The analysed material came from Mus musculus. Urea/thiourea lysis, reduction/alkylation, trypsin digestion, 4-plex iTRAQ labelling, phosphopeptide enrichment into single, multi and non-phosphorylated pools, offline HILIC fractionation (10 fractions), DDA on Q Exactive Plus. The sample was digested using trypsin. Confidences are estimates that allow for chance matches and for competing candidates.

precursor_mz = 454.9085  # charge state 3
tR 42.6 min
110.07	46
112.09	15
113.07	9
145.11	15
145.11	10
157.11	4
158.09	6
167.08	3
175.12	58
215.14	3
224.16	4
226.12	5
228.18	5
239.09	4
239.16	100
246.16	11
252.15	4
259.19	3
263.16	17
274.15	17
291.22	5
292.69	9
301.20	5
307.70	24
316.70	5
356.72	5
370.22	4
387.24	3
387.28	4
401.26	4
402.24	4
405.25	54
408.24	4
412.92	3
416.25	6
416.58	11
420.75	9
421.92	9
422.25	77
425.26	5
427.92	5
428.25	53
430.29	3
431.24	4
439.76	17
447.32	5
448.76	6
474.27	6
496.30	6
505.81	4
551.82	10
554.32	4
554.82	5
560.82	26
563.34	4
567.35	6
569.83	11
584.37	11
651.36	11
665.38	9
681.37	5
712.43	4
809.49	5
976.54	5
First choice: (itraq4)-ELS(ph)PQHK(itraq4)R - 99%
Calculated monoisotopic mass: 1361.7060 Da
Precursor error: -1.7 ppm
Precursor neutral mass: 1361.704 Da
Labelled peaks:
- y1, 175.12
- y2, 447.32
- y2^2, 224.16
- y3, 584.37
- y3^2, 292.69
- y4, 712.43
- y4^2, 356.72
- y5, 809.49
- y5^2, 405.25
- b1, 274.15
- b2, 387.24
- y1-H2O, 157.11
- y1-NH3, 158.09
- y2-NH3, 430.29
- y3-NH3, 567.35
- y6-H3PO4^2, 439.76
- y7-H3PO4^2, 496.30
- b5-H3PO4, 681.37
- a1, 246.16
- prec-H3PO4^3, 422.25
- internal PQ, 226.12
- imm(H), 110.07
- imm(R-NH3), 112.09
- cleaved tag, 145.11